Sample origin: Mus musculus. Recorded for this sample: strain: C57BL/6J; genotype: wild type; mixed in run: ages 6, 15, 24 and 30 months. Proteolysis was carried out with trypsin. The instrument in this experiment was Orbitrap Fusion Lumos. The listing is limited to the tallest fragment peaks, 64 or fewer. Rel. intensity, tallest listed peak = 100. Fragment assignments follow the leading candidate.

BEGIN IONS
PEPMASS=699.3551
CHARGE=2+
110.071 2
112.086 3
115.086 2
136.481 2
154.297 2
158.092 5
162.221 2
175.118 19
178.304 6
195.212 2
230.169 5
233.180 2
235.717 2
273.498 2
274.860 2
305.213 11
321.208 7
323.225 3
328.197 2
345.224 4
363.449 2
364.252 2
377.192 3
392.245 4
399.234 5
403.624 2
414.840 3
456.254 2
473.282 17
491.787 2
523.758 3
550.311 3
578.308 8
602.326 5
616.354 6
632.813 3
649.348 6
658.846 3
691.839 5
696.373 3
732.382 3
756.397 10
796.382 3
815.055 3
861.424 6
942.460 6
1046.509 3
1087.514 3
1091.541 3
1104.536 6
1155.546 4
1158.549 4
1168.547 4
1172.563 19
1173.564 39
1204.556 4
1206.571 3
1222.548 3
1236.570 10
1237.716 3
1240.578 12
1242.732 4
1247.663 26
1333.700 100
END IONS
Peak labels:
- 175.118: y1 +R
- 345.224: y3 +GL
- 473.282: y4 +Q
- 602.326: y5 +E
- 392.245: b1 +(tmtpro)-S
- 578.308: b3 +GE
- 649.348: b4 +A
- 796.382: b5 +M(ox)
- 158.092: y1-NH3
- 328.197: y3-NH3
- 456.254: y4-NH3
- 756.397: y7-CH4SO
- 942.460: y9-CH4SO
- 732.382: b5-CH4SO
- 861.424: b6-CH4SO
- 1046.509: b8-CH4SO
- 1206.571: b9-NH3
- 364.252: a1
- 550.311: a3
- 112.086: immonium R-NH3
- 305.213: cleaved tag
Putative IDs:
  (tmtpro)-SGEAM(ox)EQGLR, firm, 99%
Modifications: a TMTpro tag on the N-terminus and oxidation on M5 | Monoisotopic mass: 1396.6941 Da | Error: +1.1 ppm | Bonds covered: 7 of 9 | Organism: Mus musculus | Order not fixed by the main ion series: G2-E3, G8-L9